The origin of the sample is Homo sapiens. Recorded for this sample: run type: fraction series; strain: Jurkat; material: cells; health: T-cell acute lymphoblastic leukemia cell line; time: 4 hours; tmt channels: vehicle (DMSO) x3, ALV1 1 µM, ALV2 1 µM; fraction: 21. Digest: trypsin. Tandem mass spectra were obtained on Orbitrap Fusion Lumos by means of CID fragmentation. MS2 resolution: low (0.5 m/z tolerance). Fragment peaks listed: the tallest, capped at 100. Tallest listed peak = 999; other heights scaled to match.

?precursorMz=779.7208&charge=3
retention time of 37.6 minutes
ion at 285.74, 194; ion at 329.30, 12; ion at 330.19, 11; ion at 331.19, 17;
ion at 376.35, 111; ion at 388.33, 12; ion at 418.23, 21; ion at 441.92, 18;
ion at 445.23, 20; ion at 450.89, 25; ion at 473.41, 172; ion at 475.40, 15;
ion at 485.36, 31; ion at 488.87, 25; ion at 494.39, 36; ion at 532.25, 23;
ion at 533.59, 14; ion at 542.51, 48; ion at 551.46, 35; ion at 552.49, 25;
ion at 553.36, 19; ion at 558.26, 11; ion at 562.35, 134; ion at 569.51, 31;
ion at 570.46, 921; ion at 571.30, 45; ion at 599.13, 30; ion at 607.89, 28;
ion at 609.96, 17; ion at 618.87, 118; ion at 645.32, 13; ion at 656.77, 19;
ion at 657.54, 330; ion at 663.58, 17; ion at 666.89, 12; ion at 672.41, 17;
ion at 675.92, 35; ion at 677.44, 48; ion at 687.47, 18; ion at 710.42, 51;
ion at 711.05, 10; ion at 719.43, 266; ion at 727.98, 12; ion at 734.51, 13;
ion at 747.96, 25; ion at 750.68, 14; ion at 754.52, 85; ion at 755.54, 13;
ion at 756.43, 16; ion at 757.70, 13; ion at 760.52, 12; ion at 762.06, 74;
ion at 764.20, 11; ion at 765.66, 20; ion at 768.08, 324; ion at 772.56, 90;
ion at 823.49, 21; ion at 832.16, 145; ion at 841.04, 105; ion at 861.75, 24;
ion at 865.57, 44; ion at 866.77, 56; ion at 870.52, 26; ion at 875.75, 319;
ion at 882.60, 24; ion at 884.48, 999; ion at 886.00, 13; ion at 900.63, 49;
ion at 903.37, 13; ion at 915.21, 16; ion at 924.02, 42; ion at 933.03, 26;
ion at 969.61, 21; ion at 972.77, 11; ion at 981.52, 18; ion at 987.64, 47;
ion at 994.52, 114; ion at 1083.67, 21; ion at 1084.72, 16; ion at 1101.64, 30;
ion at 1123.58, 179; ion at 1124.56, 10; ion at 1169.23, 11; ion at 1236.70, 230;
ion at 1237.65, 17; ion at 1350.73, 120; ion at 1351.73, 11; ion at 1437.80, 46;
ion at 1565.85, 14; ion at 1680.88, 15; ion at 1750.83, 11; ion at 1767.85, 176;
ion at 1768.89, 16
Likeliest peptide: [TMT6plex]-SASSDTSEELNSQDSPPK[TMT6plex] [near certain, 99%]
Modifications: a TMT 6/10/11-plex tag on the N-terminus and a TMT 6/10/11-plex tag on K18 | Molecular formula: C90[13C]8H159N23[15N]2O40 | Calculated mass: 2336.1385 Da | Precursor mass error: +0.9 ppm | Backbone bonds with an ion: 12 of 17 | Protein's organism: Homo sapiens | Observed mass: 2336.141 Da
Peak identities: 285.74: y3 2+; 376.35: y1; 450.89: y6 2+; 473.41: y2; 494.39: y7 2+; 551.46: y8 2+; 562.35: b4 or b9 2+; 570.46: y3; 571.30: y3 13C; 607.89: y9 2+; 618.87: b10 2+; 657.54: y4; 675.92: b11 2+; 677.44: b5; 710.42: b12-H2O 2+; 719.43: b12 2+; 754.52: y5-H2O; 755.54: y5-H2O 13C; 772.56: y5; 832.16: b14-H2O 2+; 841.04: b14 2+; 865.57: b7; 875.75: b15-H2O 2+; 882.60: y6-H2O; 884.48: b15 2+; 900.63: y6; 933.03: b16 2+; 969.61: y7-H2O; 987.64: y7; 994.52: b8; 1083.67: y8-H2O; 1084.72: y8-H2O 13C; 1101.64: y8; 1123.58: b9; 1124.56: b9 13C; 1236.70: b10; 1237.65: b10 13C; 1350.73: b11; 1351.73: b11 13C; 1437.80: b12; 1767.85: b15; 1768.89: b15 13C